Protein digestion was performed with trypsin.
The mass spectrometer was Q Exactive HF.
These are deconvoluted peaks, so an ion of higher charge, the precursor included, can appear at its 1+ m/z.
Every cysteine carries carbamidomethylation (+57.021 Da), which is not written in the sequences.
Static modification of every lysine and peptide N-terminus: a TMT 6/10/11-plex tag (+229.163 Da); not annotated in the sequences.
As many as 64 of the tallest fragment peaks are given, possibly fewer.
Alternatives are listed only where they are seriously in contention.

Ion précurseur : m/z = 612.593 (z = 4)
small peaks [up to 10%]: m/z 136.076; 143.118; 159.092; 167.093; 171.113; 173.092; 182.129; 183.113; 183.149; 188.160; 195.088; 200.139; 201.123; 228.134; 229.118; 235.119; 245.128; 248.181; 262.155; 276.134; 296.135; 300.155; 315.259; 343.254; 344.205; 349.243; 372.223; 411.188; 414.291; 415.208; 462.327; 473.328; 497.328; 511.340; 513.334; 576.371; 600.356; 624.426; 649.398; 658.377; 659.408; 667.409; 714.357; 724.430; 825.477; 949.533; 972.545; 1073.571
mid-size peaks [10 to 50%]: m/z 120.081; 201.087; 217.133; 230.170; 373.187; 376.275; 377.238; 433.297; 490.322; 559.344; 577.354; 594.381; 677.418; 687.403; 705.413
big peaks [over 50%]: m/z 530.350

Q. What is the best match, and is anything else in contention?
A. {"FLSQPFQVAEVFTGHPGK": "99%"}

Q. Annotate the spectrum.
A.
m/z 120.081: immonium F
m/z 143.118: int VA-CO
m/z 167.093: int GH-CO
m/z 171.113: int VA
m/z 173.092: int AE-CO
m/z 183.113: int LS-H2O
m/z 195.088: int GH
m/z 200.139: int QV-CO
m/z 201.087: int AE
m/z 201.123: int LS
m/z 217.133: int PF-CO
m/z 228.134: int QV
m/z 229.118: int EV
m/z 230.170: tag ion
m/z 235.119: int HP
m/z 245.128: int PF
m/z 276.134: int FQ
m/z 296.135: int TGH
m/z 300.155: int VAE
m/z 349.243: a1
m/z 373.187: int QPF
m/z 376.275: y1
m/z 377.238: b1
m/z 433.297: y2
m/z 462.327: a2
m/z 490.322: b2
m/z 530.350: y3
m/z 559.344: b3-H2O
m/z 577.354: b3
m/z 649.398: y4-H2O
m/z 667.409: y4
m/z 677.418: a4
m/z 687.403: b4-H2O
m/z 705.413: b4
m/z 724.430: y5
m/z 825.477: y6
m/z 949.533: b6
m/z 972.545: y7

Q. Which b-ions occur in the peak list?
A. b1, b2, b3, b4 and b6.